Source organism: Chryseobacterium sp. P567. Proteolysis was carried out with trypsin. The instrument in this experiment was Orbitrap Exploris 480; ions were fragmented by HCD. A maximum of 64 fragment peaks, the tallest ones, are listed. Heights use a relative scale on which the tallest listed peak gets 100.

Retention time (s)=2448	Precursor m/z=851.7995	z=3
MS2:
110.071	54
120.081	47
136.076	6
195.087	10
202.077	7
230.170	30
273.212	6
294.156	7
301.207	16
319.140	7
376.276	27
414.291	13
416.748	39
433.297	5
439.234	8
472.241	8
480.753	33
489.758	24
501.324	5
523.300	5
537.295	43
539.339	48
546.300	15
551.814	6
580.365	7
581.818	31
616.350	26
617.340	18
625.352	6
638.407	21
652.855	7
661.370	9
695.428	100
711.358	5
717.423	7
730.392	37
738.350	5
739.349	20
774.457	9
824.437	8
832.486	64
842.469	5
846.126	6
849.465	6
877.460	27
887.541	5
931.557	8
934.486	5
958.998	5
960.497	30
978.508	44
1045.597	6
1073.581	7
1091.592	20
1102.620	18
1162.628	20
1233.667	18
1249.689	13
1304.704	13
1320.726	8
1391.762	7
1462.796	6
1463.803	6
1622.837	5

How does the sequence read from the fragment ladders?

The precursor is at m/z 851.7995, its charge is 3+, and its neutral mass is 2552.377 Da.

y ladder (C-terminus first), start = water + proton (19.018):
y1 376.276: +357.258 = K(+229.16)
y2 539.339: +163.063 = Y
y3 638.407: +99.068 = V
y4 695.428: +57.021 = G
y5 832.486: +137.058 = H
y6 931.557: +99.071 = V
y7 1045.597: +114.040 = N
y8 1102.620: +57.023 = G
y9 1249.689: +147.069 = F
y10 1320.726: +71.037 = A
y11 1391.762: +71.036 = A
y12 1462.796: +71.034 = A
Gap from the last y ion to MH+: 1090.59 = an unresolved gap

b fragments, read from the N-terminus, starting with one proton (1.007):
b1 301.207: +300.200 = A with the terminal +229.16
b2 414.291: +113.084 = L/I
b3 501.324: +87.033 = S
b4 616.350: +115.026 = D
b5 730.392: +114.042 = N
b6 877.460: +147.068 = F
b7 978.508: +101.048 = T
b8 1091.592: +113.084 = L/I
b9 1162.628: +71.036 = A
b10 1233.667: +71.039 = A
b11 1304.704: +71.037 = A
b 1622.837: +318.133 = an unresolved gap

The assignment is [+229.1629]-AISDNFTIAAAFGNVHGVYK[+229.1629], and calculation gives its mass as 2552.379 Da. The masses do not tell L from I, so that choice is not read from the ladders.

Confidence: 0.99
Peak labels: 695.428 -> y4, 832.486 -> y5, 110.071 -> imm H, 539.339 -> y2, 120.081 -> imm F, 978.508 -> b7, 416.748 -> y5^2, 730.392 -> b5, 230.170 -> whole tag, 960.497 -> b7-H2O, 376.276 -> y1, 877.460 -> b6, 616.350 -> b4, 638.407 -> y3, 1162.628 -> b9, 1091.592 -> b8, 1102.620 -> y8, 1233.667 -> b10, 301.207 -> b1, 414.291 -> b2, 1304.704 -> b11, 1249.689 -> y9, 195.087 -> internal HG, 1320.726 -> y10, 931.557 -> y6, 1391.762 -> y11, 1073.581 -> b8-H2O, 294.156 -> internal VHG, 319.140 -> internal FGN, 849.465 -> a6, 273.212 -> a1, 846.126 -> precursor-NH3^3, 136.076 -> imm Y, 1463.803 -> y12+i, 1045.597 -> y7, 551.814 -> y8^2, 625.352 -> y9^2, 1462.796 -> y12, 501.324 -> b3, 523.300 -> y7^2, 1622.837 -> b14